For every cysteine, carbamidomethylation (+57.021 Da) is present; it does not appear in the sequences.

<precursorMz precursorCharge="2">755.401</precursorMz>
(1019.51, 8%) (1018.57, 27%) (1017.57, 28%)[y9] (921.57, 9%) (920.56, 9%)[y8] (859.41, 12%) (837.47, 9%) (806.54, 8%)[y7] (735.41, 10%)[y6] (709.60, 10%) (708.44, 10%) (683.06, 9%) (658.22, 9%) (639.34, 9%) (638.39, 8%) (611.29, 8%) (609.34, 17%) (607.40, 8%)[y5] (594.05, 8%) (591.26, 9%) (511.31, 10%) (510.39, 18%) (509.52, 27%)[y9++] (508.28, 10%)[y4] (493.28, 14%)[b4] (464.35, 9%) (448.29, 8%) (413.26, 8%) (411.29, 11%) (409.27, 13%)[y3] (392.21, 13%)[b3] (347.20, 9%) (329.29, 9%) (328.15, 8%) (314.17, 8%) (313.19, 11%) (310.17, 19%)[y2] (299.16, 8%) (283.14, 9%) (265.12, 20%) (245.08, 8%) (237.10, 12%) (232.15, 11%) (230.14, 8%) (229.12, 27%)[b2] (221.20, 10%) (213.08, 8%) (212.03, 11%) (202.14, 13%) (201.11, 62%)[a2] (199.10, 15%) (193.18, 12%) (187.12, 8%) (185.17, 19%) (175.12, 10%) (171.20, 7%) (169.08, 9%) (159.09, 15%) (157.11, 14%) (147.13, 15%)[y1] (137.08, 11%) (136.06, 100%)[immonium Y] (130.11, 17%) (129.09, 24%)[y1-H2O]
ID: DLYTPNAQVVVYK - 99%
PTMs: none
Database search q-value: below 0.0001
Neutral mass: 1508.787 Da

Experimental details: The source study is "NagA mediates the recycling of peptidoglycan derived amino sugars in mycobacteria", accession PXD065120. The sample was obtained from Mycolicibacterium smegmatis. Sample details: material: whole cells; medium: Middlebrook 7H9; time: mid-exponential phase (OD600 0.8); genotype: wild type. Protease used: trypsin. The peptides were measured on Orbitrap Fusion. Fragment m/z values are accurate only to about 0.5.